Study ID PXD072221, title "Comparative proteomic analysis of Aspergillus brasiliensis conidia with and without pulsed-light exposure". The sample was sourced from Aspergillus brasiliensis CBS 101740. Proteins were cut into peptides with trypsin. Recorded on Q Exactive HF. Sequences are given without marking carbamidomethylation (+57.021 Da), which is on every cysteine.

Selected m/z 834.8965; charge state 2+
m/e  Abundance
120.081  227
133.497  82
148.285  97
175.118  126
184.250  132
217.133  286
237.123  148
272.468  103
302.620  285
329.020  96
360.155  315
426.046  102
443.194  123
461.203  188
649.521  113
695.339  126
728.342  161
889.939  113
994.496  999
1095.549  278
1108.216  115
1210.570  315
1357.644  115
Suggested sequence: DVPFDTPTTATFSGGR - very likely, 90%
Modified residues: none | Elemental formula: C73H109N19O26 | Calculated mass: 1667.7791 Da | Error: -0.4 ppm | Intensity explained: 58% | Cleavages seen: 6 of 15 | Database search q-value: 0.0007 | Protein's organism: Aspergillus brasiliensis | Residues whose order the peaks leave open: D1-P3, P7-T9, A10-G15
Ions assigned:
120.081  imm(F)
175.118  y(1)
360.155  internal-PFD
461.203  internal-PFDT
695.339  y(7)
994.496  y(10)
1095.549  y(11)
1210.570  y(12)
1357.644  y(13)